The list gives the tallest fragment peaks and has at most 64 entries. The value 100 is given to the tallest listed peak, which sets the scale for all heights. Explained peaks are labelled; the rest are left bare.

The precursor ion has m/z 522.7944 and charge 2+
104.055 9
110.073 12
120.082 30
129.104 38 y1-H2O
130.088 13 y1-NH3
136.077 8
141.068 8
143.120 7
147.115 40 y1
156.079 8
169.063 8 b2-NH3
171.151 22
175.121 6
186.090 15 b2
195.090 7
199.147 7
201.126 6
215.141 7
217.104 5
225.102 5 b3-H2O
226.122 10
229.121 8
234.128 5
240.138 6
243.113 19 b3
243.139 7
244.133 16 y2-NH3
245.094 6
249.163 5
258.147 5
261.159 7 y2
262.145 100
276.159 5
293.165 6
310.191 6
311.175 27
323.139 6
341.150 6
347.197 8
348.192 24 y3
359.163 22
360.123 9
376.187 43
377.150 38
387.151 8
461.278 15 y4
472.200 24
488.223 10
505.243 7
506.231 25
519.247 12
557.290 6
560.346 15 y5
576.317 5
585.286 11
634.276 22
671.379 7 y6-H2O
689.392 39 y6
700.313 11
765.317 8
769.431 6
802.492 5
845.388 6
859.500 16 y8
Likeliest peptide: ANGIEVISNK - confident
Molecular formula: C44H77N13O16; Intensity explained: 30%; Cleavages seen: 8 of 9; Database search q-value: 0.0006; Protein's organism: Leuconostoc gasicomitatum; Neutral mass: 1043.574 Da
Likely also present: HGGYGLDTMDGDAEK, 3+, precursor 522.56. Ions: b2 195.090, y2 276.159, y3 347.197, b5 472.200, y5 519.247, b6 585.286, y6 634.276, b7 700.313, y7 765.317

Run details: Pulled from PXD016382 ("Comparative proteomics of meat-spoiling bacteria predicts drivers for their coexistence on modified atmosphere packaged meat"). Conditions of this sample: material: bacterial cells; medium: meat simulation medium; time: exponential growth phase. The proteins had been digested by trypsin. The spectra come from Q Exactive HF-X, and fragmentation was by HCD.